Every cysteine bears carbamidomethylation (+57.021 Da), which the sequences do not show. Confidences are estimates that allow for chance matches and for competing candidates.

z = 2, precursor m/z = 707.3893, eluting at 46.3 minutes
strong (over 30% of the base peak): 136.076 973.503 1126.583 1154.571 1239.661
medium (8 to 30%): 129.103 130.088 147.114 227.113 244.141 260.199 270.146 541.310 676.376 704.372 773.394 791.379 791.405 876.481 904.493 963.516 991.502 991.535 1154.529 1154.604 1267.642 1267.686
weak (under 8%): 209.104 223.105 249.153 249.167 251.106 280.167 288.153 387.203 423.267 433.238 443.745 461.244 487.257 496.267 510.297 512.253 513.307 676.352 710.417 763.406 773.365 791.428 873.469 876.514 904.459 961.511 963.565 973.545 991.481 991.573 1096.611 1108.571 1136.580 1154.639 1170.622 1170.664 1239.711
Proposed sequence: SRPSLYSLSYIK - near certain
Explained intensity: 50%
Bond coverage: 8 of 11
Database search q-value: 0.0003
Protein's organism: Mus musculus
Fragment assignments:
y1-H2O+: 129.103
y1-NH3+: 130.088
Y immonium: 136.076
y1+: 147.114
b2-NH3+: 227.113
b2+: 244.141
internal YS: 251.106
y2+: 260.199
b7-H2O++: 387.203
y3+: 423.267
b8-H2O++: 443.745
internal PSLY: 461.244
b9-H2O++: 487.257
b9++: 496.267
y4+: 510.297
b5+: 541.310
b6+: 704.372
y6+: 710.417
b7-H2O+: 773.394
b7+: 791.405
y7+: 873.469
b8+: 904.493
b9-H2O+: 973.503
b9+: 991.535
b10-H2O+: 1136.580
b10+: 1154.571
y10+: 1170.622
b11+: 1267.686

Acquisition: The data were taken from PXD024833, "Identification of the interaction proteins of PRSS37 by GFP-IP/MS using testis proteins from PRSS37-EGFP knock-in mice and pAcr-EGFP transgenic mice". Sample from Mus musculus. Sample conditions: material: testis; genotype: pAcr-EGFP transgenic; extract: anti-GFP immunoprecipitation. Digested with trypsin. Measured on TripleTOF 5600.